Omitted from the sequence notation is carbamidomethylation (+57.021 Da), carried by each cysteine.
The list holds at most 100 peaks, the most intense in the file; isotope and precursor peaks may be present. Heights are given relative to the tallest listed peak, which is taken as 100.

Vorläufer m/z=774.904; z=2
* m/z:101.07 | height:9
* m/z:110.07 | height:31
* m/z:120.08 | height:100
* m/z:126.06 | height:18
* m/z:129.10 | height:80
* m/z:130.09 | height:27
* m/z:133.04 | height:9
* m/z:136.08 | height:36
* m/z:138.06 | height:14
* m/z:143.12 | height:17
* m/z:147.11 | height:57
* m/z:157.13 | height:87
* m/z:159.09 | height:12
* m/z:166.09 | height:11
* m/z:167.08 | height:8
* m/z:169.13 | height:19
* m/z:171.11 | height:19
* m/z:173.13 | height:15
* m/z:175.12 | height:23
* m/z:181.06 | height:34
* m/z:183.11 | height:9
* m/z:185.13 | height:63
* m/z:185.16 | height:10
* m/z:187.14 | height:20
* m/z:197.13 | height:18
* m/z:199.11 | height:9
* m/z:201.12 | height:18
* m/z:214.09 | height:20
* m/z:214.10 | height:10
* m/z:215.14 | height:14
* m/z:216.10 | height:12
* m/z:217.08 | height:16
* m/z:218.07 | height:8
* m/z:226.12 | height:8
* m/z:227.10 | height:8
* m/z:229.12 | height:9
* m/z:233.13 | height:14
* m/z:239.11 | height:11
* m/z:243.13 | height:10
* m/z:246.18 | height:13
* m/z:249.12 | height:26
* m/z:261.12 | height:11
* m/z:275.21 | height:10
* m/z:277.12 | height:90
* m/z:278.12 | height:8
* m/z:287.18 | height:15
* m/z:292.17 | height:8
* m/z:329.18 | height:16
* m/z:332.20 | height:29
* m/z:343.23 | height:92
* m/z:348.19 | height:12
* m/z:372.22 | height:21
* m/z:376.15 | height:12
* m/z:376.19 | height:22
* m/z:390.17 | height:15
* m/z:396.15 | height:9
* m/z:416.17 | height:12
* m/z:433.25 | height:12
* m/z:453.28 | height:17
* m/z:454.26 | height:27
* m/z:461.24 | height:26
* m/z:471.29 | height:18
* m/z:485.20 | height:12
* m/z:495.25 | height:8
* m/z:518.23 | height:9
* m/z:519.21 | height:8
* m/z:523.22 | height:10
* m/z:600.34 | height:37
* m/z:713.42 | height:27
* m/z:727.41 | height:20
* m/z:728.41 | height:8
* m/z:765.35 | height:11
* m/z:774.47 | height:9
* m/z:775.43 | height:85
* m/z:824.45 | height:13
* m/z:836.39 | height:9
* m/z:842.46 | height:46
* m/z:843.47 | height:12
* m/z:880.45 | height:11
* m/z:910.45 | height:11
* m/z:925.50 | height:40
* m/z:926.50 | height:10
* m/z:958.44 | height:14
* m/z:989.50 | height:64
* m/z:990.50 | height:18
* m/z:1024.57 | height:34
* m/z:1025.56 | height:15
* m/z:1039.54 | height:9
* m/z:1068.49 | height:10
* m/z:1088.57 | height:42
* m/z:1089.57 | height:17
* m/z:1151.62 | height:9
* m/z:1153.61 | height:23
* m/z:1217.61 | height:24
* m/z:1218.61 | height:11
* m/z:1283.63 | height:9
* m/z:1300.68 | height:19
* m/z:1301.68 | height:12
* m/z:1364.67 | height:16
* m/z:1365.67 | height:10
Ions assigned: no ion series assigned
Plausible peptides: unidentified
Observed mass: 1547.793 Da

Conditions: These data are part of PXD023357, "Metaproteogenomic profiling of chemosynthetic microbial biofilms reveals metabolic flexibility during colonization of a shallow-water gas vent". Sample details: organism: microbial mat metagenome (Epsilon- and Gammaproteobacteria); material: filamentous microbial biofilm; setting: shallow-water marine gas vent, about 3 m depth; extract: total protein, Laemmli buffer and urea, in-gel trypsin digest; method: label-free nanoLC-MS/MS, C18, Q Exactive HF, data-dependent acquisition. For digestion, trypsin was used.